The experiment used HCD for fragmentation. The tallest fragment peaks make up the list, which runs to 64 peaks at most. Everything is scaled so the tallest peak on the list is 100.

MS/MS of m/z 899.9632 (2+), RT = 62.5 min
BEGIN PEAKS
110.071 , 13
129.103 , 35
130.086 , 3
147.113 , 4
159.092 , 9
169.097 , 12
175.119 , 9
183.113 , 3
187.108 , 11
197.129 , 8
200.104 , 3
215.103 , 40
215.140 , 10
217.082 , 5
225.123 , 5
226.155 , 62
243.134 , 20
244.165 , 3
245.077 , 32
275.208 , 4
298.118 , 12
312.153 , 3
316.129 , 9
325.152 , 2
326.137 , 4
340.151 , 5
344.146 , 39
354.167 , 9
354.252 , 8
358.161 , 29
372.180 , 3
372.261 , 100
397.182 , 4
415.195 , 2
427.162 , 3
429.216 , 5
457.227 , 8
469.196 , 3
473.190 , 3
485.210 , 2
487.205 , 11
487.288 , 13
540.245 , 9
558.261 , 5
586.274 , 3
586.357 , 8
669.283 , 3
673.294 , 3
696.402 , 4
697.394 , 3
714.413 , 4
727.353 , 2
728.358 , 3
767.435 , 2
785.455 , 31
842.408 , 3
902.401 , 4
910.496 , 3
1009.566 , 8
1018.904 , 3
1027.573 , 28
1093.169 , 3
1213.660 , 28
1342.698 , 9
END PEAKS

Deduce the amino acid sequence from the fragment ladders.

For the precursor at m/z 899.9632 in charge state 2+, the neutral mass is 1797.912 Da.

y series from the C-terminal end, starting value H2O + H+ (19.018):
y1 147.113: +128.095 = K
y2 275.208: +128.095 = K
y3 372.261: +97.053 = P
y4 487.288: +115.027 = D
y5 586.357: +99.069 = V
y6 714.413: +128.056 = Q
y7 785.455: +71.042 = A
y9 1027.573: +242.118 = a gap that fits E + L/I, or K + N, or N + Q (order open)
y10 1213.660: +186.087 = W
y11 1342.698: +129.038 = E
Remainder from the last y ion to MH+: 456.22 = a stretch of undetermined residues

b ladder (N-terminus first), start = proton (1.007):
b2 215.103: +214.096 = a gap that fits D + V (order open)
b3 344.146: +129.043 = E
b4 457.227: +113.081 = L/I
b5 586.274: +129.047 = E

Reading, N- to C-terminus: [gap 214.096]ELEW[gap 242.118]AQVDPKK (unresolved stretches are given as masses). Mass does not tell L from I, so L stands for either.

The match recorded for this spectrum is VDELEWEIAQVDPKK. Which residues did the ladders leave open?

214.096: VD, 214.095 by calculation
242.118: EI, 242.127 by calculation
Total: 1797.915 Da calculated, 1797.912 Da from the precursor.

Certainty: confident, 99%
Marked peaks: 129.103 y1-H2O; 130.086 y1-NH3; 147.113 y1; 159.092 imm W; 187.108 a2; 200.104 AQ internal; 215.103 b2; 215.140 EL-CO internal; 217.082 DE-CO internal; 225.123 EL-H2O internal; 226.155 PK internal; 243.134 EL internal; 245.077 DE internal; 275.208 y2; 298.118 EW-H2O internal; 312.153 VDP internal; 316.129 EW internal; 326.137 b3-H2O; 340.151 DEL-H2O internal; 344.146 b3; 354.167 ELE-H2O internal; 354.252 y3-H2O; 358.161 DEL internal; 372.180 ELE internal; 372.261 y3; 429.216 LEW internal; 457.227 b4; 487.205 DELE internal; 487.288 y4; 558.261 ELEW internal; 586.274 b5; 586.357 y5; 696.402 y6-H2O; 697.394 y6-NH3; 714.413 y6; 767.435 y7-H2O; 785.455 y7; 1009.566 y9-H2O; 1027.573 y9; 1213.660 y10; 1342.698 y11